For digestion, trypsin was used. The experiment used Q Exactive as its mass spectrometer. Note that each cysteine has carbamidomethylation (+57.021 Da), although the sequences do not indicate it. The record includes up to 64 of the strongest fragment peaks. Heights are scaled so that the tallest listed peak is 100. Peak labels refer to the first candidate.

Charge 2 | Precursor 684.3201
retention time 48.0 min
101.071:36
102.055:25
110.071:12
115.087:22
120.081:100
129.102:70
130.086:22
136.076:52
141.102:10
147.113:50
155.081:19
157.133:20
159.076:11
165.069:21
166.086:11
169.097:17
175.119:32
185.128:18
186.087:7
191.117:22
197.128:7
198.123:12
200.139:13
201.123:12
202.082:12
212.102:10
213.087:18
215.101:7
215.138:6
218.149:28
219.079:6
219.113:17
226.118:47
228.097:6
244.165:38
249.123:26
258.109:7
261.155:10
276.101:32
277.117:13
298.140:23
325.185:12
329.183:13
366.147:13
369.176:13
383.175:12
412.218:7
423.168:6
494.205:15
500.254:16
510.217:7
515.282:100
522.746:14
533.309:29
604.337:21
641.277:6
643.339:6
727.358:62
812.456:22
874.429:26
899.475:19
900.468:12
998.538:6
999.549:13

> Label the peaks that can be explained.
Q immonium 101.071
E immonium 102.055
F immonium 120.081
y1-H2O 129.102
y1-NH3 130.086
y1 147.113
a2 191.117
y2-H2O 200.139
y2-NH3 201.123
y2 218.149
b2 219.113
int. PAE 298.140
y3-H2O 329.183
b3 366.147
int. PAEA 369.176
int. M[+15.9949]QF 423.168
b4 494.205
int. PDPAE 510.217
y5 515.282
b5 641.277
y7 727.358
y8 874.429

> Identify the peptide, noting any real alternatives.
FAM[+15.9949]QFPDPAEAK - 0.99

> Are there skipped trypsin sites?
None were missed.

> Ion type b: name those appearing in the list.
b2, b3, b4 and b5.